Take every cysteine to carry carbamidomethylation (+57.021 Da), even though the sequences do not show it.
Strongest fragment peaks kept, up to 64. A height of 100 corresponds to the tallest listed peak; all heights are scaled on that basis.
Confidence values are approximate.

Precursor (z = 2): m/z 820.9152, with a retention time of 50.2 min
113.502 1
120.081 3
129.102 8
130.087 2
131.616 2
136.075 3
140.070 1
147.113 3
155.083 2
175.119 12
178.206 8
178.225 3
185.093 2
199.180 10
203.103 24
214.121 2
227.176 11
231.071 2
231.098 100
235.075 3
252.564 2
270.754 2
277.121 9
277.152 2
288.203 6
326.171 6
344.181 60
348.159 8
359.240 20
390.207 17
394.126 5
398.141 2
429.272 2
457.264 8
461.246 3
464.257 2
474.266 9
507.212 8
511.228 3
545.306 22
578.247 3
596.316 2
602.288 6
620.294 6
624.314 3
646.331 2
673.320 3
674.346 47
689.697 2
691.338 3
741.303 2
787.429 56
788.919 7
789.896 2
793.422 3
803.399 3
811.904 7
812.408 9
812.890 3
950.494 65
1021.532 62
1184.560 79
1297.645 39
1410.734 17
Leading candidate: TELLM[+31.9898]AYLEADALR (0.90)
Modifications: dioxidation on M5
Molecular formula: C71H117N17O25S
Calculated monoisotopic mass: 1639.8127 Da
Bonds covered: 12 of 13
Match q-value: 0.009
Precursor neutral mass: 1639.816 Da
Marked peaks:
113.502 1 unknown
120.081 3 unknown
129.102 8 unknown
130.087 2 unknown
131.616 2 unknown
136.075 3 immonium Y
140.070 1 unknown
147.113 3 unknown
155.083 2 unknown
175.119 12 y1
178.206 8 unknown
178.225 3 unknown
185.093 2 unknown
199.180 10 int LL-CO
203.103 24 a2
214.121 2 unknown
227.176 11 int LL
231.071 2 unknown
231.098 100 b2
235.075 3 int M[+31.9898]A
252.564 2 unknown
270.754 2 unknown
277.121 9 int LM[+31.9898]
277.152 2 int YL
288.203 6 y2
326.171 6 b3-H2O
344.181 60 b3
348.159 8 int LM[+31.9898]A
359.240 20 y3
390.207 17 int LLM[+31.9898]
394.126 5 unknown
398.141 2 int M[+31.9898]AY
429.272 2 a4
457.264 8 b4
461.246 3 int LLM[+31.9898]A
464.257 2 unknown
474.266 9 y4
507.212 8 unknown
511.228 3 int LM[+31.9898]AY
545.306 22 y5
578.247 3 unknown
596.316 2 unknown
602.288 6 b5-H2O
620.294 6 b5
624.314 3 unknown
646.331 2 unknown
673.320 3 b6-H2O
674.346 47 y6
689.697 2 unknown
691.338 3 b6
741.303 2 unknown
787.429 56 y7
788.919 7 unknown
789.896 2 unknown
793.422 3 unknown
803.399 3 unknown
811.904 7 precursor-H2O++
812.408 9 precursor-NH3++
812.890 3 unknown
950.494 65 y8
1021.532 62 y9
1184.560 79 y10
1297.645 39 y11
1410.734 17 y12

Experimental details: The sample: run type: standard; material: synthetic tryptic peptide pool. How were the spectra acquired? On Orbitrap Fusion ETD, using HCD. Source: synthetic peptides.